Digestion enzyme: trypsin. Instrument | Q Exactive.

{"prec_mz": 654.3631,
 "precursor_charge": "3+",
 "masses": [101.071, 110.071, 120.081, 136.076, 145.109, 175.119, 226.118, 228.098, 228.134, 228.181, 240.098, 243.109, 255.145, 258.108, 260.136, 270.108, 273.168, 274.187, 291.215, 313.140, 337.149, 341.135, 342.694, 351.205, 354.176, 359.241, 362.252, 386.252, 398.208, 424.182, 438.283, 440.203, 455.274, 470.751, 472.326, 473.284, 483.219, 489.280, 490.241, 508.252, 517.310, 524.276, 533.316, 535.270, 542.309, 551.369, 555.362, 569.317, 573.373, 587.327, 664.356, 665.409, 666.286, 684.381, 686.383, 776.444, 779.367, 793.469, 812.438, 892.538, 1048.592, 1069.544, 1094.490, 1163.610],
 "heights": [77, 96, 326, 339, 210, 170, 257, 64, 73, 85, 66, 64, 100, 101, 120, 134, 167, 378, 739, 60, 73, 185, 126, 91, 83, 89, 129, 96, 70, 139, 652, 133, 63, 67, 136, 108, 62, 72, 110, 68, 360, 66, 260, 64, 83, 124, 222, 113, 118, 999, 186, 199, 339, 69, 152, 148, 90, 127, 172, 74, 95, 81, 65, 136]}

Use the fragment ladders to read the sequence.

A precursor at m/z 654.3631 with charge 3+ means a neutral mass of 1960.067 Da.

The y series is read from the C-terminus and starts from water plus a proton (19.018):
y1 291.215: +272.197 = K(+144.10)
y2 438.283: +147.068 = F
y3 551.369: +113.086 = L/I
y4 665.409: +114.040 = N
y5 793.469: +128.060 = Q
y6 892.538: +99.069 = V
From: last y ion; to: whole peptide (MH+); difference: 1068.54 = a gap of unknown composition

b series, read from the N-terminus, starting from a proton (1.007):
b1 273.168: +272.161 = Q with the terminal +144.10
b2 386.252: +113.084 = L/I
b3 473.284: +87.032 = S
b4 587.327: +114.043 = N
b5 684.381: +97.054 = P
b6 812.438: +128.057 = Q
b8 1069.544: +257.106 = possibly A + W, or E + Q (order not shown)

These steps get as far as (itraq4)-QLSNPQ<257.106>VQNLFK(itraq4), leaving the gaps open. L = Leu or Ile.

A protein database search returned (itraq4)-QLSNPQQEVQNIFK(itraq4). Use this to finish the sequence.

The gap of 257.106 is QE, calculated 257.101.
Whole peptide: calculated 1960.062 Da, measured 1960.067.

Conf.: near certain
Fragment ions: immonium Q = 101.07, immonium F = 120.08, whole tag = 145.11, internal PQ = 226.12, internal VQ = 228.13, internal QE-H2O = 240.10, internal QN = 243.11, internal QE = 258.11, b1 = 273.17, y1-NH3 = 274.19, y1 = 291.22, internal PQQ = 354.18, b2 = 386.25, y2 = 438.28, b3-H2O = 455.27, b3 = 473.28, internal PQQE = 483.22, y3 = 551.37, b4-H2O = 569.32, b4 = 587.33, y4 = 665.41, b5 = 684.38, y5-NH3 = 776.44, y5 = 793.47, b6 = 812.44, y6 = 892.54, b8 = 1069.54